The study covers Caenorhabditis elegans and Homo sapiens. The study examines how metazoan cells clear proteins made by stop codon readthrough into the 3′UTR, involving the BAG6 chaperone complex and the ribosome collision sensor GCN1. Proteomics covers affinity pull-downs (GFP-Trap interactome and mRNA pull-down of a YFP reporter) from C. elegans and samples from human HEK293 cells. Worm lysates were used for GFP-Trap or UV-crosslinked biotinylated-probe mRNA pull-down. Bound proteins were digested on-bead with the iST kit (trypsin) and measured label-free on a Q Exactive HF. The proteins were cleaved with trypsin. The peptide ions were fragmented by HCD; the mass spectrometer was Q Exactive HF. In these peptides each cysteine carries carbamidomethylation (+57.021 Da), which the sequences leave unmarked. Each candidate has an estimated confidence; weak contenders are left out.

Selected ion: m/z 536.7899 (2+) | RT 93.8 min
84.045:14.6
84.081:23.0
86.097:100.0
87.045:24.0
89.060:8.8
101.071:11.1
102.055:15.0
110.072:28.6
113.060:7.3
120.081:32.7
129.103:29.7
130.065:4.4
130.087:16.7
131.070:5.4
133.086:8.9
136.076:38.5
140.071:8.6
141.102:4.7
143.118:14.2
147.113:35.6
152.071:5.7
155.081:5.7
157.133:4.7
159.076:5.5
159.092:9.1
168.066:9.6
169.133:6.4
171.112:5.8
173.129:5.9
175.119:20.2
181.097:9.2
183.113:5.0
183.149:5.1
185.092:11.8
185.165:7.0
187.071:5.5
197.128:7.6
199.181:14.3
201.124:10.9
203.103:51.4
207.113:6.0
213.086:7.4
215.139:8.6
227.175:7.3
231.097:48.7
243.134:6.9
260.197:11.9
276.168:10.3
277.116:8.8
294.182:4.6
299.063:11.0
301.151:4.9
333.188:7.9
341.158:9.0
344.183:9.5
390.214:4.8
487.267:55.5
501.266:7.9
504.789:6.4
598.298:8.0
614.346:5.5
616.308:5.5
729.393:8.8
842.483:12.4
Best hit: TELLEPGWK (0.99)
Formula: C50H77N11O15; Calculated mass: 1071.5601 Da; Precursor mass error: +4.8 ppm; Explained intensity: 56%; Bonds covered: 7 of 8; Source protein: ABC-type glutathione-S-conjugate transporter (mrp-2, Q94137); Protein positions: 14-22; Species: Caenorhabditis elegans; Precursor neutral mass: 1071.565 Da
Fragment annotation:
- E-H2O immonium, 84.045
- K-NH3 immonium, 84.081
- L/I immonium, 86.097
- E immonium, 102.055
- y1-H2O+, 129.103
- y1-NH3+, 130.087
- y1+, 147.113
- internal-PG, 155.081
- W immonium, 159.092
- internal-LL-CO, 199.181
- a2+, 203.103
- b2-H2O+, 213.086
- internal-EL-CO, 215.139
- internal-LL, 227.175
- b2+, 231.097
- internal-EL, 243.134
- y2+, 333.188
- internal-PGW, 341.158
- b3+, 344.183
- y3+, 390.214
- y4+, 487.267
- y5-H2O+, 598.298
- y5+, 616.308
- y6+, 729.393
- y7+, 842.483